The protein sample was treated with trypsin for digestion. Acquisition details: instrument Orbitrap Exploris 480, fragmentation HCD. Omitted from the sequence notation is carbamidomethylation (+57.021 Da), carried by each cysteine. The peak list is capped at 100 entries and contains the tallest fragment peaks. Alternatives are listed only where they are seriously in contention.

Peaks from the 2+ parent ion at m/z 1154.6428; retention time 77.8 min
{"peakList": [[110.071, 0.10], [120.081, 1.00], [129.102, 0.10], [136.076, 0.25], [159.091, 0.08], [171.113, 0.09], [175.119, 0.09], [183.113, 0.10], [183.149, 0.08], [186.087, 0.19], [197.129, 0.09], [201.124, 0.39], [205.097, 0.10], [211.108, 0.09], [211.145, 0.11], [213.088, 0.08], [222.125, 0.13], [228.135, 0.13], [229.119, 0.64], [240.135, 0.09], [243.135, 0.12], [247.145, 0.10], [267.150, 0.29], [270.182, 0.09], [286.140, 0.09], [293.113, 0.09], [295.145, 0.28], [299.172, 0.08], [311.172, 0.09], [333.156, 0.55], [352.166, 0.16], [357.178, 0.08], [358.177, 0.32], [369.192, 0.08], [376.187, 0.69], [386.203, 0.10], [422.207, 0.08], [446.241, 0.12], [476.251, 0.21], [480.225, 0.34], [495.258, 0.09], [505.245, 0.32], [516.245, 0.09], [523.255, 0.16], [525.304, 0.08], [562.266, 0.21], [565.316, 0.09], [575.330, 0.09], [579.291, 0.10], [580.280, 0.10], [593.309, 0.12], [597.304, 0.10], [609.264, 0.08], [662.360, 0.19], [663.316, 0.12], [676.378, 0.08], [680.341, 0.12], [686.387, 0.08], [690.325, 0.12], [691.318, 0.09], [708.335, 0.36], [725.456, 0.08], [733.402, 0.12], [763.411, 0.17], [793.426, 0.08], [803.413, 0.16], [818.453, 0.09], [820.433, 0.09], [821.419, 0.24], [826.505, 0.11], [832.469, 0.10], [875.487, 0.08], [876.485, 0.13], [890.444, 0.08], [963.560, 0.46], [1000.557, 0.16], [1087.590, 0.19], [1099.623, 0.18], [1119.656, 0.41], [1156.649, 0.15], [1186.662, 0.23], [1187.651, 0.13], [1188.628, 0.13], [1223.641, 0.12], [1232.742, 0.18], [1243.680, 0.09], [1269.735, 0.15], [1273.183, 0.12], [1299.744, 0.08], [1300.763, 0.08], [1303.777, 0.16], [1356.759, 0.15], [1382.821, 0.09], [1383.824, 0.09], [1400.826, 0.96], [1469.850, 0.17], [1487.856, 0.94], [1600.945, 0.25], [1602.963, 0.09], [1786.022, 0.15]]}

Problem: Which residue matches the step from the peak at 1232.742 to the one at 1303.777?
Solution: Gap: 71.035 | Match: alanine (A) | Residue mass: 71.037

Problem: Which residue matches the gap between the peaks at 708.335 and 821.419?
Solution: Gap 113.084: leucine or isoleucine (L/I), residue mass 113.084.

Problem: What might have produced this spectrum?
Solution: EVFFGQISPALGVHTGPGLVGLL, probability 99%

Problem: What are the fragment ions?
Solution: 725.456 y8; 826.505 y9; 963.560 y10; 1119.656 y12; 1232.742 y13; 1303.777 y14; 1400.826 y15; 1487.856 y16; 1600.945 y17; 1786.022 y19; 229.119 b2; 376.187 b3; 523.255 b4; 580.280 b5; 708.335 b6; 821.419 b7; 1382.821 y15-18; 1469.850 y16-18; 211.108 b2-18; 358.177 b3-18; 505.245 b4-18; 562.266 b5-18; 690.325 b6-18; 803.413 b7-18; 890.444 b8-18; 201.124 a2; 495.258 a4; 680.341 a6; 793.426 a7; 171.113 int LG; 186.087 int GQ; 205.097 int FG; 247.145 int VF; 267.150 int FF-28; 270.182 int LGV; 295.145 int FF; 299.172 int GQI; 333.156 int FGQ; 352.166 int FFG; 386.203 int GQIS; 446.241 int FGQI; 480.225 int FFGQ; 575.330 int PALGVH; 110.071 Imm-H; 120.081 Imm-F; 1383.824 y15-18 13C

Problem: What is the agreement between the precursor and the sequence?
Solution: Theoretical m/z 1154.6386; mass error +3.6 ppm.

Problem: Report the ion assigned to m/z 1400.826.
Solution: The peak at m/z 1400.826 is the ion y15, which here means the last 15 residues (PALGVHTGPGLVGLL), charge 1+.